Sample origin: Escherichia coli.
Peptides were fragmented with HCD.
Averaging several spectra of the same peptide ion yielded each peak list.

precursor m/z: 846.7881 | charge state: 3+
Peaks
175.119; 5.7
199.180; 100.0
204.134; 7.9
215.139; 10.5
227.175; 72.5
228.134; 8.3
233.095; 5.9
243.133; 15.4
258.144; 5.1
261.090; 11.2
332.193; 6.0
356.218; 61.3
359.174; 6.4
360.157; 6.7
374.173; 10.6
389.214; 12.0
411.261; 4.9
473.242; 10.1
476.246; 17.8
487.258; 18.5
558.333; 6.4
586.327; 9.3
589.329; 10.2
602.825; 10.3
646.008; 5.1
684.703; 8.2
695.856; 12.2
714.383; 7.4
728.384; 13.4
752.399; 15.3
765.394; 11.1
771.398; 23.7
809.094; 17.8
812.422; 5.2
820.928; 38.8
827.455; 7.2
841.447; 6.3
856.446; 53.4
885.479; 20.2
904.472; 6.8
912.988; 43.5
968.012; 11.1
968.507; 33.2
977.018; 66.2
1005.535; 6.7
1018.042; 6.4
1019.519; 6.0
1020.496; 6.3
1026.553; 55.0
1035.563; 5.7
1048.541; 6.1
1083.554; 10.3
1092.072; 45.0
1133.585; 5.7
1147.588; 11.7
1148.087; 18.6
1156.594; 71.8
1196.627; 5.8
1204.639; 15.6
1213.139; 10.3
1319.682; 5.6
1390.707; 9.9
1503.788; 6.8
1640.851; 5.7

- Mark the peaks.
  332.193 = y3; 389.214 = y4; 476.246 = y5; 589.329 = y6; 885.479 = y9; 1048.541 = y10; 1204.639 = y11; 602.825 = y11^2; 1390.707 = y13; 695.856 = y13^2; 1503.788 = y14; 752.399 = y14^2; 1640.851 = y15; 820.928 = y15^2; 856.446 = y16^2; 912.988 = y17^2; 977.018 = y18^2; 1026.553 = y19^2; 1092.072 = y20^2; 728.384 = y20^3; 1156.594 = y21^2; 1213.139 = y22^2; 809.094 = y22^3; 227.175 = b2; 356.218 = b3; 487.258 = b4; 586.327 = b5; 714.383 = b6; 1035.563 = b9; 1196.627 = b22^2; 258.144 = y2-NH3; 771.398 = y8-NH3; 812.422 = y15-NH3^2; 904.472 = y17-NH3^2; 968.012 = y18-H2O^2; 968.507 = y18-NH3^2; 1018.042 = y19-NH3^2; 1083.554 = y20-NH3^2; 1147.588 = y21-H2O^2; 1148.087 = y21-NH3^2; 199.180 = a2; 558.333 = a5; 215.139 = internal LE-CO; 228.134 = internal VQ; 233.095 = internal EM-CO; 243.133 = internal LE; 261.090 = internal EM; 359.174 = internal MVQ; 360.157 = internal EMV; 374.173 = internal LEM; 473.242 = internal LEMV

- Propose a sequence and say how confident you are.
  * LLEMVQLAHLADRYPAQLSGGQK, 99%